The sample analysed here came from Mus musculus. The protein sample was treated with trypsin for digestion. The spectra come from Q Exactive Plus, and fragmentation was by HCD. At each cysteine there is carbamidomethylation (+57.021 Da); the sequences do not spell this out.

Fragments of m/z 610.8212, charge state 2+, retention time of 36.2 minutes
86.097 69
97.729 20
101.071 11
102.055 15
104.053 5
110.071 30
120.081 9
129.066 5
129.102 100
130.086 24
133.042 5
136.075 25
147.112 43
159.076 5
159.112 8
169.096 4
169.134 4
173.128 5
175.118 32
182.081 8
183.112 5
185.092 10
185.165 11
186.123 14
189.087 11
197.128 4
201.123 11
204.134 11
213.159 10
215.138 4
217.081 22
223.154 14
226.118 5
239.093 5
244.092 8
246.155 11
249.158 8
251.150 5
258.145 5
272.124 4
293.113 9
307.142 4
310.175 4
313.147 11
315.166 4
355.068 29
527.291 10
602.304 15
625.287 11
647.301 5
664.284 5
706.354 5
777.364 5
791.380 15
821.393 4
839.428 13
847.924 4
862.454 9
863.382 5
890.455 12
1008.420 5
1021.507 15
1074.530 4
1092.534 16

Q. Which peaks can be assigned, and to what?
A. 86.10 (immonium L/I), 102.06 (immonium E), 129.10 (y1-H2O+), 130.09 (y1-NH3+), 147.11 (y1+), 183.11 (b2-NH3+), 258.15 (b5++), 602.30 (prec-NH3++), 706.35 (y6+), 821.39 (y7+), 1021.51 (y9+), 1074.53 (b10+), 1092.53 (y10+)

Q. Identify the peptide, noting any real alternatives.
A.
  KASLDTSELEK (confidence 99%)

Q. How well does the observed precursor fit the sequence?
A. Against the calculated m/z of 610.8221, the error is -1.4 ppm.

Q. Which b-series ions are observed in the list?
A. b5 and b10.

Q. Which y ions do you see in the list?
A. y1, y6, y7, y9 and y10.

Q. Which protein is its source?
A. Triple functional domain protein (Trio, Q0KL02), residues 2120 to 2130.